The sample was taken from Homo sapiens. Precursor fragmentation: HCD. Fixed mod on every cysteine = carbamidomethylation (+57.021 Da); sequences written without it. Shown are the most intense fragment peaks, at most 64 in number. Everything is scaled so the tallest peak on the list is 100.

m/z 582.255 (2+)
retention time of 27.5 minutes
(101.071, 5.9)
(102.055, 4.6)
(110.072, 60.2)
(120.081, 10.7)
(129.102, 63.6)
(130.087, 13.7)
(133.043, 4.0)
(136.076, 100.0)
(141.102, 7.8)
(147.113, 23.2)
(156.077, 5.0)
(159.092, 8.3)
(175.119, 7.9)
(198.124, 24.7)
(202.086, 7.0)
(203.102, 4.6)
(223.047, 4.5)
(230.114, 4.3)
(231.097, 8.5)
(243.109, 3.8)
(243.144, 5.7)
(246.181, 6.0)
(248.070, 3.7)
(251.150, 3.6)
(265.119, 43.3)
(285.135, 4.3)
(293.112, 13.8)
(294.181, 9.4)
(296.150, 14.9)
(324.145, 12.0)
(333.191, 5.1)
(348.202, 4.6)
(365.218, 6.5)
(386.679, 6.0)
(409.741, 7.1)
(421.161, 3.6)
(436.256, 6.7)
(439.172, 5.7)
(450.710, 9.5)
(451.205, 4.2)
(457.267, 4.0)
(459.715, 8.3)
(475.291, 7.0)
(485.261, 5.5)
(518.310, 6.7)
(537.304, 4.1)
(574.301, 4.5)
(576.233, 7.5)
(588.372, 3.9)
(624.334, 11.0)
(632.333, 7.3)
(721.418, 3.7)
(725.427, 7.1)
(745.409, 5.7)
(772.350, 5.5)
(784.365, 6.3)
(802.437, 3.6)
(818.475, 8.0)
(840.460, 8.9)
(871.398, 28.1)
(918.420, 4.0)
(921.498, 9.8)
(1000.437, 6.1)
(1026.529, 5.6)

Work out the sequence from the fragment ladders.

Precursor m/z = 582.255, charge = 2+, neutral mass = 1162.495 Da.

In the y series, reading runs from the C-terminus and begins at water plus a proton (19.018):
y1 147.113: +128.095 = K
y2 294.181: +147.068 = F
y3 365.218: +71.037 = A
y4 436.256: +71.038 = A
y5 537.304: +101.048 = T
y6 624.334: +87.030 = S
y7 784.365: +160.031 = C(+57.02)
y8 871.398: +87.033 = S
y9 1000.437: +129.039 = E
Final y -> MH+: 163.07 = Y

Match: YESCSTAAFK, calculated mass 1162.496 Da.

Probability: 0.99
Fragment annotation:
mz,ion
102.055,immonium E
120.081,immonium F
129.102,y1-H2O+
130.087,y1-NH3+
133.043,immonium C(cam)
136.076,immonium Y
147.113,y1+
265.119,a2+
293.112,b2+
294.181,y2+
365.218,y3+
436.256,y4+
537.304,y5+
624.334,y6+
784.365,y7+
871.398,y8+
1000.437,y9+